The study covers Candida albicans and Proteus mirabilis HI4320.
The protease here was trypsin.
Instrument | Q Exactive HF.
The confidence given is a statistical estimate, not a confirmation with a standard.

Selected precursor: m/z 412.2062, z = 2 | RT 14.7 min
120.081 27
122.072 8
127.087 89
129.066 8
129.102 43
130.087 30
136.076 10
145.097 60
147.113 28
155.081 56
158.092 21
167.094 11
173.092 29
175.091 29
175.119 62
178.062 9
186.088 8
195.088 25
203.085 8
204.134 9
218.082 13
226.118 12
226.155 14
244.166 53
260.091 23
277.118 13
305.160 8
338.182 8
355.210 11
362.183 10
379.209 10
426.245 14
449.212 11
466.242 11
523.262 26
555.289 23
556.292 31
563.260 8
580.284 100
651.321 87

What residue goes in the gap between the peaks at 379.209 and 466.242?
The separation is 87.033, consistent with serine (S) at residue mass 87.032.

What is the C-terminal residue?
R, that is, arginine.

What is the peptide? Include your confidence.
  ATAGGSGFR, firm

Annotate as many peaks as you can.
175.119 -> y1 | 379.209 -> y3 | 466.242 -> y4 | 523.262 -> y5 | 580.284 -> y6 | 651.321 -> y7 | 173.092 -> b2 | 158.092 -> y1-NH3 | 305.160 -> y2-NH3 | 362.183 -> y3-NH3 | 449.212 -> y4-NH3 | 563.260 -> y6-NH3 | 155.081 -> b2-H2O | 226.118 -> b3-H2O | 145.097 -> a2 | 129.066 -> AG internal | 186.088 -> AGG internal | 120.081 -> imm. F